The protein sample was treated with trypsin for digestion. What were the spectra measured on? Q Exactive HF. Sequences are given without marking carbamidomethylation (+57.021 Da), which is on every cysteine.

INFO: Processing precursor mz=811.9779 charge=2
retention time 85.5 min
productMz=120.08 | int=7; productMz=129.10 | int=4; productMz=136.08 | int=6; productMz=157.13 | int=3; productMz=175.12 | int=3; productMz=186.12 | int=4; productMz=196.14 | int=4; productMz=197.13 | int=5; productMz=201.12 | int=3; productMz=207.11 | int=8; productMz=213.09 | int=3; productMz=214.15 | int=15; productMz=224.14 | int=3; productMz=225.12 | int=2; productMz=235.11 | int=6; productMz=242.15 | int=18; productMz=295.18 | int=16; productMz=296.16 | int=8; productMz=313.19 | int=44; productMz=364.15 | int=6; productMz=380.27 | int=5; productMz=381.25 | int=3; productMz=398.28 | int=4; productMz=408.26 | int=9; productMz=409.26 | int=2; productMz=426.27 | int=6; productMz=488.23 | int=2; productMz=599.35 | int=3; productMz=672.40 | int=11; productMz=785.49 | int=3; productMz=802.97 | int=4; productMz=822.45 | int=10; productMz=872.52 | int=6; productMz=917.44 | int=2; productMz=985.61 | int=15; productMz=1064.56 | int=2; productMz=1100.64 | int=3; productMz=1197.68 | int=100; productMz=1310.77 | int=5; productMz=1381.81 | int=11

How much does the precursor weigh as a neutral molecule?
Take the m/z, subtract 1.00728, multiply what remains by 2, and you get 1621.941 Da.

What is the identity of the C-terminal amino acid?
R, that is, arginine.

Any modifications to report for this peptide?
No modifications to list.

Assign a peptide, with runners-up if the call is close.
QIAIPDLSLPLSLSR
Chance of being right: 99%
Also possible: nothing close

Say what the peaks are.
1197.68 -> y11+, 313.19 -> b3+, 242.15 -> b2+, 295.18 -> b3-H2O+, 214.15 -> a2+, 985.61 -> y9+, 1381.81 -> y13+, 672.40 -> y6+, 408.26 -> b4-H2O+, 296.16 -> b3-NH3+, 426.27 -> b4+, 872.52 -> y8+, 1310.77 -> y12+, 802.97 -> p-H2O++, 398.28 -> a4+, 175.12 -> y1+, 599.35 -> y11++, 224.14 -> b2-H2O+, 201.12 -> int. LS, 785.49 -> y7+, 213.09 -> int. PD, 225.12 -> b2-NH3+

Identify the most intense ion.
At m/z 1197.68: y11+, corresponding to the last 11 residues (PDLSLPLSLSR), charge 1+.

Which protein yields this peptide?
Tyrosinase copper-binding domain-containing protein (A0A7M6UVA7), residues 61 to 75.

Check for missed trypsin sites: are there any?
No, none.